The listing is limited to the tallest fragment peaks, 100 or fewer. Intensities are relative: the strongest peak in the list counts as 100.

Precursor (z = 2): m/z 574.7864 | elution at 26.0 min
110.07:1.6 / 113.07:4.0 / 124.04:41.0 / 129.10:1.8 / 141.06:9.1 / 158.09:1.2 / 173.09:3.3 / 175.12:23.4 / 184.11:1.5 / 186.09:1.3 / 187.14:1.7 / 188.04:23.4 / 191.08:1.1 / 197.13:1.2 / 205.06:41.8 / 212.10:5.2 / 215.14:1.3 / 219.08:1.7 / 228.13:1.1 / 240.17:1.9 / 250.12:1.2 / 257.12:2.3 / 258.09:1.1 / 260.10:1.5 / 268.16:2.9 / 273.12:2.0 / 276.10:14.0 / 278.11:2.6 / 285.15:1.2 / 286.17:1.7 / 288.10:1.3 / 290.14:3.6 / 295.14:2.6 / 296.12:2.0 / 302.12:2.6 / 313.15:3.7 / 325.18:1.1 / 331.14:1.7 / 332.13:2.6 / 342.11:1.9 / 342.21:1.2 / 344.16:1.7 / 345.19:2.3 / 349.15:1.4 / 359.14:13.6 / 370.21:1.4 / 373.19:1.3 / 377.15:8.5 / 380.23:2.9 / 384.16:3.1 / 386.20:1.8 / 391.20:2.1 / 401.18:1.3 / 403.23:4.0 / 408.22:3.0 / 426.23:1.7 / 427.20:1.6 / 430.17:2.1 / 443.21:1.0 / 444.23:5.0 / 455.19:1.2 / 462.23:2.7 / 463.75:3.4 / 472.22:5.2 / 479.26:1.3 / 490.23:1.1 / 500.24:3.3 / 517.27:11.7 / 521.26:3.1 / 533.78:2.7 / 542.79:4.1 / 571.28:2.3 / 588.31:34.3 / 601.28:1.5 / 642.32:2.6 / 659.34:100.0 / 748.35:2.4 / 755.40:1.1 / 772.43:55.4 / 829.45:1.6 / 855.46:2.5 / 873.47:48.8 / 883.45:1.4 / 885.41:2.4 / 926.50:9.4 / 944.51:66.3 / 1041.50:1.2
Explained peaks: 175.12 (y1 +R); 290.14 (y2 +D); 403.23 (y3 +L); 517.27 (y4 +N); 588.31 (y5 +A); 659.34 (y6 +A); 772.43 (y7 +I); 873.47 (y8 +T); 944.51 (y9 +A); 205.06 (b2 +GM(+15.99)); 276.10 (b3 +A); 377.15 (b4 +T); 490.23 (b5 +I); 158.09 (y1-NH3); 273.12 (y2-NH3); 386.20 (y3-NH3); 500.24 (y4-NH3); 571.28 (y5-NH3); 642.32 (y6-NH3); 755.40 (y7-NH3); 855.46 (y8-H2O); 926.50 (y9-H2O); 463.75 (y9-H2O++); 141.06 (b2-CH4SO); 212.10 (b3-CH4SO); 258.09 (b3-H2O); 313.15 (b4-CH4SO); 359.14 (b4-H2O); 426.23 (b5-CH4SO); 472.22 (b5-H2O); 349.15 (a4); 462.23 (a5); 542.79 (prec-CH4SO++); 173.09 (internal-AT); 186.09 (internal-AN); 187.14 (internal-TI-CO); 191.08 (internal-M(+15.99)A-CO); 197.13 (internal-TI-H2O); 215.14 (internal-TI); 219.08 (internal-M(+15.99)A); 228.13 (internal-NL); 257.12 (internal-AAN); 268.16 (internal-ATI-H2O); 286.17 (internal-ATI); 370.21 (internal-IAAN)
Rank 1: GM(+15.99)ATIAANLDR 0.99
Formula: C46H81N15O17S
Error: -6.4 ppm
Matched intensity: 78%
Source protein: 3-hydroxybutyryl-CoA dehydrogenase (Fjoh_3448, A5FEA7)
Position in protein: 40-50
Taxon: Flavobacterium johnsoniae

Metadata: The sample was taken from Flavobacterium johnsoniae UW101. Sample conditions: strain: UW101; material: soluble fraction; extract: SDS-PAGE gel bands, trypsin digest. Proteolysis was carried out with trypsin. Instrument of acquisition: Orbitrap Fusion Lumos.